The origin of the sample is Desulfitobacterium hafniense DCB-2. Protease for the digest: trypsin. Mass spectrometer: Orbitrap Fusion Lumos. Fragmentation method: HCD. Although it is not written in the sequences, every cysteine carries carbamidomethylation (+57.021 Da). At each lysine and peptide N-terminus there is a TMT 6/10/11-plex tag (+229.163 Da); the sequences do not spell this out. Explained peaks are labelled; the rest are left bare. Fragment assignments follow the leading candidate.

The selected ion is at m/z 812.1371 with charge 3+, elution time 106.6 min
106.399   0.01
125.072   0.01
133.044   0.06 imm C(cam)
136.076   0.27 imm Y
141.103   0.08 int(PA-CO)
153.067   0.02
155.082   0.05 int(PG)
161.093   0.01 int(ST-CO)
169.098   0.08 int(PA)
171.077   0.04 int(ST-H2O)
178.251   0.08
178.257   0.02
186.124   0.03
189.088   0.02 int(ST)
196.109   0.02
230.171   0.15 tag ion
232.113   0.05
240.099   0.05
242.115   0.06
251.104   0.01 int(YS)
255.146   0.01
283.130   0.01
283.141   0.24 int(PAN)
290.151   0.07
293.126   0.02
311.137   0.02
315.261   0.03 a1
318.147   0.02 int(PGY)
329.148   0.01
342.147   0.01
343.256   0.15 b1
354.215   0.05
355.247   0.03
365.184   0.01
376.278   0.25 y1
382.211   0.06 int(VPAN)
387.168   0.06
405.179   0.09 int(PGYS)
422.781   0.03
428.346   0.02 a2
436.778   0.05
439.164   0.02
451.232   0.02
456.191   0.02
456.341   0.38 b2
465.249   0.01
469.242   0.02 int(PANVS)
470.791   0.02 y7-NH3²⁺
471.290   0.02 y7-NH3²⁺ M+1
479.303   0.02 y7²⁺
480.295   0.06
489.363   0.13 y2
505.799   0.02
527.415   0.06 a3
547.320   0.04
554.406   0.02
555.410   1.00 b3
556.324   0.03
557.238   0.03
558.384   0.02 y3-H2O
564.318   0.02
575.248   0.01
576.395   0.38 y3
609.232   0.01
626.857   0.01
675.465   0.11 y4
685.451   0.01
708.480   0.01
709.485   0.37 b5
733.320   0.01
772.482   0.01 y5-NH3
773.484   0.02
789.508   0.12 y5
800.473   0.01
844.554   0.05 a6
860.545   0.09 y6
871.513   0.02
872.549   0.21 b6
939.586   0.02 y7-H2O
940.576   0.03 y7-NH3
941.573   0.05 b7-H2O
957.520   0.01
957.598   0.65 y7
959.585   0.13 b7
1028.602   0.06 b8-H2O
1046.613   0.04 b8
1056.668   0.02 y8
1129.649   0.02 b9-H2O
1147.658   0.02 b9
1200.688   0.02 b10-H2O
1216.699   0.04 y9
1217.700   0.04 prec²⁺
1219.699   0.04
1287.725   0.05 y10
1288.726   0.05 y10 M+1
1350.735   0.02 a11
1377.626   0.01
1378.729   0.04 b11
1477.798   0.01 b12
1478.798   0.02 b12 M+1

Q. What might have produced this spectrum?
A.
1) LLVPGYSSTACVPANVSLK (99%)